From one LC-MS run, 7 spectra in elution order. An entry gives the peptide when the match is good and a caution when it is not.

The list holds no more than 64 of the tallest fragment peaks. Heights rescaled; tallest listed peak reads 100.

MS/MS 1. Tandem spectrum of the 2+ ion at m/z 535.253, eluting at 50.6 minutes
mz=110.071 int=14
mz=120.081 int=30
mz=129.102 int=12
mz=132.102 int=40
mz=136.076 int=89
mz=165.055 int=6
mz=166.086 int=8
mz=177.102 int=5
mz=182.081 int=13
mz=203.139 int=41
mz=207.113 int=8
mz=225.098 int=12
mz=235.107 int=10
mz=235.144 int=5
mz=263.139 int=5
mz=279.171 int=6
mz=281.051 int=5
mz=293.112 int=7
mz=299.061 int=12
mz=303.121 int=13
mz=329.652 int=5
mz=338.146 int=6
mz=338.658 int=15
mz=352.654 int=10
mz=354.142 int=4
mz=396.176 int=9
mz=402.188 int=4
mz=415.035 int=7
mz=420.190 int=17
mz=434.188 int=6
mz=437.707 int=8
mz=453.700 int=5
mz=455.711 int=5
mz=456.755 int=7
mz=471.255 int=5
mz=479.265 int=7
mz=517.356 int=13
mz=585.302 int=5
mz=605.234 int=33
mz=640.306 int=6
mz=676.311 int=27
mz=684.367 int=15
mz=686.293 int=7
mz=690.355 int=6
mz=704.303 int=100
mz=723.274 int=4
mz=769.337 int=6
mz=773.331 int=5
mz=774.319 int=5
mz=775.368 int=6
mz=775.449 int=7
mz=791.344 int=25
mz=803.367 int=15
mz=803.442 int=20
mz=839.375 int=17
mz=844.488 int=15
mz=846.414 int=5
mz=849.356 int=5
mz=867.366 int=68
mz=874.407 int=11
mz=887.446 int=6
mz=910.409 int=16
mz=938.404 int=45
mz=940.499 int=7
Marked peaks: [(132.10, "y1"), (203.14, "y2"), (605.23, "b5"), (303.12, "b5++"), (704.30, "b6"), (352.65, "b6++"), (867.37, "b7"), (434.19, "b7++"), (938.40, "b8"), (640.31, "b6-CH4SO"), (686.29, "b6-H2O"), (803.37, "b7-CH4SO"), (849.36, "b7-H2O"), (874.41, "b8-CH4SO"), (676.31, "a6"), (839.38, "a7"), (910.41, "a8"), (207.11, "int YA-CO"), (235.11, "int YA"), (235.14, "int VY-CO"), (263.14, "int VY"), (136.08, "imm Y")]
Peptide: ERDGM(+15.99)VYAL [98%]
Mods: oxidation on M5; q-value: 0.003

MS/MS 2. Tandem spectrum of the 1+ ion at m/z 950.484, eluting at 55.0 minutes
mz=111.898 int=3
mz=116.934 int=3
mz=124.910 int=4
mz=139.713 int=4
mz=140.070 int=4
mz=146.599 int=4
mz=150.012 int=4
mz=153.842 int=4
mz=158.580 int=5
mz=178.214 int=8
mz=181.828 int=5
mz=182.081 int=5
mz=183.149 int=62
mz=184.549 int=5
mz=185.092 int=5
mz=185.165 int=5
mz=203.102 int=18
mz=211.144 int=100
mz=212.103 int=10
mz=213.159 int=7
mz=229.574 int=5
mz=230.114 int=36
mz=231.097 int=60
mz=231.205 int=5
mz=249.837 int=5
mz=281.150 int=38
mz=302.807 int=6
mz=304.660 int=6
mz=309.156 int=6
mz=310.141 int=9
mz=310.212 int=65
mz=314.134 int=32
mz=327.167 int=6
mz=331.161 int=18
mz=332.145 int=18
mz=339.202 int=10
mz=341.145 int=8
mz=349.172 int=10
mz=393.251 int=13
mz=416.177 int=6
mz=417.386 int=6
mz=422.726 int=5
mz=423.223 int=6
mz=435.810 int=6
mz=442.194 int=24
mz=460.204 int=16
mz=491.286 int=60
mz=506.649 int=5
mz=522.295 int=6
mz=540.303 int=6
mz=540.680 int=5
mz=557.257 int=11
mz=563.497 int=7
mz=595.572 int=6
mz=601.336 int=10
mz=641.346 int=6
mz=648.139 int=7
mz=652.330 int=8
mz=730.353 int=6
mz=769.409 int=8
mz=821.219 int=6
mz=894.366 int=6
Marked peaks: [(182.08, "y1"), (281.15, "y2"), (491.29, "y4"), (231.10, "b2"), (332.15, "b3"), (460.20, "b4"), (557.26, "b5"), (769.41, "b7"), (442.19, "b4-H2O"), (652.33, "b6-H2O"), (203.10, "a2"), (309.16, "int TQP-H2O"), (310.21, "int PIV"), (327.17, "int TQP"), (339.20, "int QPI")]
Peptide: TETQPIVY [99%]
Mods: none; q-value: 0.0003

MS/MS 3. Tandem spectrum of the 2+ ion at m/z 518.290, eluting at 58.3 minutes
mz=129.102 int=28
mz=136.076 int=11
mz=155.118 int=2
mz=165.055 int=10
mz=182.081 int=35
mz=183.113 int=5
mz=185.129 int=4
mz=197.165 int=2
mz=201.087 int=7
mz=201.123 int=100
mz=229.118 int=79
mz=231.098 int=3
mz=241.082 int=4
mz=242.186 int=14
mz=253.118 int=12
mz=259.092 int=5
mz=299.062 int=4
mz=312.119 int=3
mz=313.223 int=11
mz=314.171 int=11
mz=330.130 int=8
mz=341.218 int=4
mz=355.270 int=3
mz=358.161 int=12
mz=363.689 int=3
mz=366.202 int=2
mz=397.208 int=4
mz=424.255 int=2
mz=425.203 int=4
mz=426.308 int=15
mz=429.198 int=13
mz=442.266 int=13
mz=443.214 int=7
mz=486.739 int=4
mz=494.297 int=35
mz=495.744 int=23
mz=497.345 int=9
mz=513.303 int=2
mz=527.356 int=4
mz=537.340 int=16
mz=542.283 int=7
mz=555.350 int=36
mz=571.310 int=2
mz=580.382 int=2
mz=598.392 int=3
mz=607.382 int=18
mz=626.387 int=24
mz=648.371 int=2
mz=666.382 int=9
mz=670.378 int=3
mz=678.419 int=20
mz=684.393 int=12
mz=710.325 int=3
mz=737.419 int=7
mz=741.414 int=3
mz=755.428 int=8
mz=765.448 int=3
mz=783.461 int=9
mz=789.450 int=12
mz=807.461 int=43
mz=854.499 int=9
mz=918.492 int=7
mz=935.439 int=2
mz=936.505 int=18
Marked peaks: [(182.08, "y1"), (253.12, "y2"), (366.20, "y3"), (494.30, "y4"), (607.38, "y5"), (678.42, "y6"), (807.46, "y7"), (936.51, "y8"), (229.12, "b2"), (358.16, "b3"), (429.20, "b4"), (542.28, "b5"), (670.38, "b6"), (783.46, "b7"), (854.50, "b8"), (789.45, "y7-H2O"), (918.49, "y8-H2O"), (765.45, "b7-H2O"), (201.12, "a2"), (185.13, "int AI"), (201.09, "int EA"), (231.10, "int EE-CO"), (241.08, "int EE-H2O"), (242.19, "int IK"), (259.09, "int EE"), (312.12, "int EEA-H2O"), (313.22, "int AIK"), (314.17, "int EAI"), (330.13, "int EEA"), (355.27, "int IKI"), (426.31, "int AIKI"), (442.27, "int EAIK"), (443.21, "int EEAI"), (136.08, "imm Y")]
Peptide: VEEAIKIAY [99%]
Mods: none; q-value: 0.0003

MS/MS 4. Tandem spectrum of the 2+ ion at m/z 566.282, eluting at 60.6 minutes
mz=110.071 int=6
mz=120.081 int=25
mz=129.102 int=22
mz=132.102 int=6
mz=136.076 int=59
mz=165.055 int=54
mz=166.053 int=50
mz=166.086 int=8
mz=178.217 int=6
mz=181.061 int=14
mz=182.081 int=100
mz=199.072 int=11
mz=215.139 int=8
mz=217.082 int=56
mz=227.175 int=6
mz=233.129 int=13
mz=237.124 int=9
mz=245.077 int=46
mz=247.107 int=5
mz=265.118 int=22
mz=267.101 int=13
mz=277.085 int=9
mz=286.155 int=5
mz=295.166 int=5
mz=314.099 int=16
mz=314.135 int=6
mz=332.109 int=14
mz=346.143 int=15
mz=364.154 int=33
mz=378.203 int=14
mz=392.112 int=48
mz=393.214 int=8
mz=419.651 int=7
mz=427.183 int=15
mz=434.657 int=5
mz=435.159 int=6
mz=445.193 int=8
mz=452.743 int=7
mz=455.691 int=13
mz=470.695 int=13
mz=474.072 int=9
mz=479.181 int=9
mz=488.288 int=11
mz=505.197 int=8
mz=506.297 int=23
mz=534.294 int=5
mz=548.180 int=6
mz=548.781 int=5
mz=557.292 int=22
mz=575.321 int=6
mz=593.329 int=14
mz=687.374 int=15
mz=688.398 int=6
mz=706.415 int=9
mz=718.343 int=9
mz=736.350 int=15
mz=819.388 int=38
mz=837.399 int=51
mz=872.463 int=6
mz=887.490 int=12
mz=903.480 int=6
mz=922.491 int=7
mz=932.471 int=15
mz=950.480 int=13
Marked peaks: [(182.08, "y1"), (295.17, "y2"), (687.37, "y5"), (887.49, "y7"), (245.08, "b2"), (332.11, "b3"), (445.19, "b4"), (736.35, "b6"), (837.40, "b7"), (950.48, "b8"), (378.20, "y3-H2O"), (314.10, "b3-H2O"), (427.18, "b4-H2O"), (718.34, "b6-H2O"), (819.39, "b7-H2O"), (932.47, "b8-H2O"), (217.08, "a2"), (922.49, "a8"), (215.14, "int TI"), (237.12, "int YT-CO"), (247.11, "int YT-H2O"), (265.12, "int YT"), (393.21, "int KYT"), (506.30, "int IKYT"), (136.08, "imm Y")]
Peptide: DESIKYTIY [99%]
Mods: none; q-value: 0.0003

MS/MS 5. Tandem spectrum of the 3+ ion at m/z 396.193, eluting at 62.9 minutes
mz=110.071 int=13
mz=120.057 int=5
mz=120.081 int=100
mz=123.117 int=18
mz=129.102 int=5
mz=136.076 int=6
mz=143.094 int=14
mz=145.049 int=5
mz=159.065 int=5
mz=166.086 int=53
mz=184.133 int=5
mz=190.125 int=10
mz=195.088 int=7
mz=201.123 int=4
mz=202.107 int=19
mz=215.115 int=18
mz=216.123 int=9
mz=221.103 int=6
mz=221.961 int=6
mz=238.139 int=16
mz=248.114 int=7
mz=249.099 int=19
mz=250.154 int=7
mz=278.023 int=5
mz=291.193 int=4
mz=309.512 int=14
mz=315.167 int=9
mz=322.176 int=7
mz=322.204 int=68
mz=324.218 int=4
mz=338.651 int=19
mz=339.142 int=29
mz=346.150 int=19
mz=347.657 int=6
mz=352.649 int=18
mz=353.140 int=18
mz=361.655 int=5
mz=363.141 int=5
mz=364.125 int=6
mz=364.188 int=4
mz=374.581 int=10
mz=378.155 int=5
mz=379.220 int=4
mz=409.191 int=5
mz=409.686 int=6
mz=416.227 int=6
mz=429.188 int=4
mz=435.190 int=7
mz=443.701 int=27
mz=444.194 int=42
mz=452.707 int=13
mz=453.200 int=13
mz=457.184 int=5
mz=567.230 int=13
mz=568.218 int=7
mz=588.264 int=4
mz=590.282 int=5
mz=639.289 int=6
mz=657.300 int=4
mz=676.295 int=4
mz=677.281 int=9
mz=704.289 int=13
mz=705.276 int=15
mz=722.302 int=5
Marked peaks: [(166.09, "y1"), (722.30, "b6"), (361.66, "b6++"), (248.11, "b2-H2O"), (249.10, "b2-NH3"), (363.14, "b3-H2O"), (364.13, "b3-NH3"), (567.23, "b5-H2O"), (568.22, "b5-NH3"), (704.29, "b6-H2O"), (705.28, "b6-NH3"), (352.65, "b6-H2O++"), (353.14, "b6-NH3++"), (409.19, "b7-H2O++"), (409.69, "b7-NH3++"), (452.71, "b8-H2O++"), (453.20, "b8-NH3++"), (195.09, "int GH"), (201.12, "int LS"), (457.18, "int HDFG"), (110.07, "imm H"), (120.08, "imm F")]
Peptide: QHDFGHLSVF [60%]

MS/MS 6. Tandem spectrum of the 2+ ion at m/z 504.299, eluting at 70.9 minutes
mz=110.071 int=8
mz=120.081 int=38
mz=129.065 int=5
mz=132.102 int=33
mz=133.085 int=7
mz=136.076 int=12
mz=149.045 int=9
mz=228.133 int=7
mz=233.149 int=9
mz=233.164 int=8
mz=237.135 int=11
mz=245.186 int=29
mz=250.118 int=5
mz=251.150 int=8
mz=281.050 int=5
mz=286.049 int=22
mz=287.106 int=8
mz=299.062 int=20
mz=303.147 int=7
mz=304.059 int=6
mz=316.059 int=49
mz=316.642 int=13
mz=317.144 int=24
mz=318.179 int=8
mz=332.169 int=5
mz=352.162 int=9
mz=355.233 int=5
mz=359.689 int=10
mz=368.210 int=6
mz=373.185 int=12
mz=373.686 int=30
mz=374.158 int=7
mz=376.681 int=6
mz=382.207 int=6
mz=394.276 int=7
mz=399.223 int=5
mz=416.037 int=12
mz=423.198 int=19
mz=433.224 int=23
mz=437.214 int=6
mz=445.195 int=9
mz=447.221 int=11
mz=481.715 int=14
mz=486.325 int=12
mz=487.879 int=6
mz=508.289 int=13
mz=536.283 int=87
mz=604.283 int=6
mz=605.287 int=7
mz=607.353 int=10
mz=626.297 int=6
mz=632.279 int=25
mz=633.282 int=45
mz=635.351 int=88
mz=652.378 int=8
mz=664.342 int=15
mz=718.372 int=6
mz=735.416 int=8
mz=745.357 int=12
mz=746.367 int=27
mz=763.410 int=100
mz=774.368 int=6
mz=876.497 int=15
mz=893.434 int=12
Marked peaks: [(132.10, "y1"), (245.19, "y2"), (237.14, "b2"), (352.16, "b3"), (423.20, "b4"), (536.28, "b5"), (635.35, "b6"), (318.18, "b6++"), (763.41, "b7"), (382.21, "b7++"), (876.50, "b8"), (355.23, "y3-H2O"), (508.29, "a5"), (607.35, "a6"), (735.42, "a7"), (399.22, "int DALV"), (437.21, "int HDAL"), (110.07, "imm H")]
Peptide: VHDALVQII [99%]
Mods: none; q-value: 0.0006

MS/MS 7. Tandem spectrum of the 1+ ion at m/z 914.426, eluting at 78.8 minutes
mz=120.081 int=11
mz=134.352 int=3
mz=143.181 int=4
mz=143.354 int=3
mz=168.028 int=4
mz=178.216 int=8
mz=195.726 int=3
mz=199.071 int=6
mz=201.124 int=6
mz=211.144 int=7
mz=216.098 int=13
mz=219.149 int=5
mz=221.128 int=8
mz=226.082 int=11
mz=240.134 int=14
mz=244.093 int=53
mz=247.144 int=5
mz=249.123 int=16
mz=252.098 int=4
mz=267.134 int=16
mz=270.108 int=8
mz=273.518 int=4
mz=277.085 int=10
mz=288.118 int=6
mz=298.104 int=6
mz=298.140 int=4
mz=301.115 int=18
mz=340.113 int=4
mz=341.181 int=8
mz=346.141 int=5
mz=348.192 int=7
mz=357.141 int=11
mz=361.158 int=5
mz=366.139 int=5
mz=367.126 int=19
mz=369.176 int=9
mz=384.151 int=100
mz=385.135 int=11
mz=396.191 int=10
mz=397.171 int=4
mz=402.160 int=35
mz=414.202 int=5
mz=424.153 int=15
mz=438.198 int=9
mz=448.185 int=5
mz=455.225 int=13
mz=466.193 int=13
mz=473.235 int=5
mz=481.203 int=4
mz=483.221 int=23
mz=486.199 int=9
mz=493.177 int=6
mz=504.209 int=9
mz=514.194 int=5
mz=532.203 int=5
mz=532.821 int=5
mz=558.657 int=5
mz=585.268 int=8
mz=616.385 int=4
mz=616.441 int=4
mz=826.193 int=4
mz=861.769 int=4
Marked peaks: [(267.13, "y2"), (414.20, "y3"), (244.09, "b2"), (301.12, "b3"), (402.16, "b4"), (249.12, "y2-H2O"), (396.19, "y3-H2O"), (384.15, "b4-H2O"), (385.14, "b4-NH3"), (483.22, "b5-H2O"), (216.10, "a2"), (201.12, "int TV"), (219.15, "int VF-CO"), (247.14, "int VF"), (270.11, "int EGT-H2O"), (288.12, "int EGT"), (348.19, "int TVF"), (120.08, "imm F")]
Peptide: NEGTVFTF [99%]
Mods: none; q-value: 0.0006

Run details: Sample: Homo sapiens. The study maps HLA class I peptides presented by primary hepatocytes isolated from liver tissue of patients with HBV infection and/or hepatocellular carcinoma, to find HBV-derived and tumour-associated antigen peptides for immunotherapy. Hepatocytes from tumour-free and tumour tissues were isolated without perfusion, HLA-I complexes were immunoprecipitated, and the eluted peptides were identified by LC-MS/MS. Sample details: extract: HLA-I bound peptides (immunoprecipitation). Protease treatment was omitted before the peptides were measured. For these measurements the instrument was Orbitrap Fusion Lumos and fragmentation was done by HCD.